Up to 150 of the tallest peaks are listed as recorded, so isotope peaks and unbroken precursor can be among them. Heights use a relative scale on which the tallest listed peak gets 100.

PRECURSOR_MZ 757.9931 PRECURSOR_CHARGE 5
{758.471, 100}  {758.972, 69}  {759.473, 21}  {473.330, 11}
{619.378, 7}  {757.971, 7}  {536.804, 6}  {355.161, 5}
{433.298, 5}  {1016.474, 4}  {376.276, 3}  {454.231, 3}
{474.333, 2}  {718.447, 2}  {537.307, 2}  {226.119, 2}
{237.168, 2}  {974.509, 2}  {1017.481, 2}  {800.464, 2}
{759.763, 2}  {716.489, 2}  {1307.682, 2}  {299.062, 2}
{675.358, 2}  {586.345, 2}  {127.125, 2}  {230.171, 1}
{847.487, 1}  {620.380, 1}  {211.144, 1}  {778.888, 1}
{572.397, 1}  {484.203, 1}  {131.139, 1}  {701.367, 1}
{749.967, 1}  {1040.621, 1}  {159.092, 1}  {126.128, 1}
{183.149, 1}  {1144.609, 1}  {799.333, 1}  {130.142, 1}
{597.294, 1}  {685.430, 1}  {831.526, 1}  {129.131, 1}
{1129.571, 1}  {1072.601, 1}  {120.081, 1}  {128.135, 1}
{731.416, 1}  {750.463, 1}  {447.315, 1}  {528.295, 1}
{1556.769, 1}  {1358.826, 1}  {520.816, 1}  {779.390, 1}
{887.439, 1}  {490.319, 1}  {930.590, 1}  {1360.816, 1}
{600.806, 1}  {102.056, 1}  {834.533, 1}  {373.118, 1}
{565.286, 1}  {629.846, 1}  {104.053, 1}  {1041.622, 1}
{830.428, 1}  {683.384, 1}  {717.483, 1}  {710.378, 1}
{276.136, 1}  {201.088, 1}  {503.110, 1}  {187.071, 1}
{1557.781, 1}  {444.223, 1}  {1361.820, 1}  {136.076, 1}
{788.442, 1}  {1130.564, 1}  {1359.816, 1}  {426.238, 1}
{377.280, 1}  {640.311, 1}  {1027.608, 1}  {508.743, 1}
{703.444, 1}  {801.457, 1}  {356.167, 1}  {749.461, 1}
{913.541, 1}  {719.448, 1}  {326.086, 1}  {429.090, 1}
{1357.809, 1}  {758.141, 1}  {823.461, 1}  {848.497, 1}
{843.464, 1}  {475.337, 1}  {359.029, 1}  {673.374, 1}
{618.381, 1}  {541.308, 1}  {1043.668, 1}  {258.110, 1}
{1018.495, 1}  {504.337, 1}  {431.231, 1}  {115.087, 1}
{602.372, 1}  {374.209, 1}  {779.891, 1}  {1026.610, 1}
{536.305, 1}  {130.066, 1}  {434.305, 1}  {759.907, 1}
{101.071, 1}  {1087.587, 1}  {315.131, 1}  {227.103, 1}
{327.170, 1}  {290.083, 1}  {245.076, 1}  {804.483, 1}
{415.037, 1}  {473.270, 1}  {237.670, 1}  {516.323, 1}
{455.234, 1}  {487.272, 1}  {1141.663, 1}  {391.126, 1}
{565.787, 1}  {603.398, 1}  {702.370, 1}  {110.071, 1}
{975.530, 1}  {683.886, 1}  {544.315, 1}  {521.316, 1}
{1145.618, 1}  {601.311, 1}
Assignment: [TMT6plex]-GEAVDEGEIAENLPEQEILIQSVC[Carbamidomethyl]ETMVPK[TMT6plex], probability 90%
Modifications: a TMT 6/10/11-plex tag on the N-terminus, carbamidomethylation on C24 and a TMT 6/10/11-plex tag on K30; Molecular formula: C157[13C]8H271N37[15N]2O57S2; Monoisotopic mass: 3784.9157 Da; Mass error: +3.6 ppm; Share of listed intensity explained: 17%; Bonds covered: 12 of 29; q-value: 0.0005; Observed mass: 3784.929 Da; Residues whose order the peaks leave open: G1-A3, E6-G7, A10-L13, P14-E25
Peak annotations:
* 473.330 = y2
* 355.161 = internal-PEQ
* 1016.474 = b8
* 376.276 = y1
* 454.231 = internal-ENLP
* 474.333 = y2 isotope
* 237.168 = y2^2
* 1017.481 = b8 isotope
* 586.345 = b4
* 127.125 = tag reporter
* 230.171 = whole tag
* 572.397 = y3
* 484.203 = internal-PEQE
* 131.139 = tag reporter
* 701.367 = b5
* 126.128 = tag reporter
* 130.142 = tag reporter
* 597.294 = internal-PEQEI
* 685.430 = y4-H2O
* 129.131 = tag reporter
* 1129.571 = b9
* 128.135 = tag reporter
* 1556.769 = b13
* 887.439 = b7
* 102.056 = immonium E
* 373.118 = internal-C[Carbamidomethyl]ET-H2O
* 104.053 = immonium M
* 710.378 = internal-PEQEIL
* 1557.781 = b13 isotope
* 377.280 = y1 isotope
* 703.444 = y4
* 356.167 = internal-PEQ isotope
* 475.337 = y2 2nd isotope
* 673.374 = a5
* 101.071 = immonium Q
* 315.131 = internal-AEN
* 804.483 = y5
* 237.670 = y2^2 isotope
* 455.234 = internal-ENLP isotope
* 487.272 = b3
* 391.126 = internal-C[Carbamidomethyl]ET
* 702.370 = b5 isotope

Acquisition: Species: Rattus norvegicus. Sample details: material: adenohypophysis; multiplexed conditions: negative control and GnRH (gonadorelin) treated. The protease used was trypsin. Mass spectrometer: Q Exactive HF. Fragmentation method: HCD.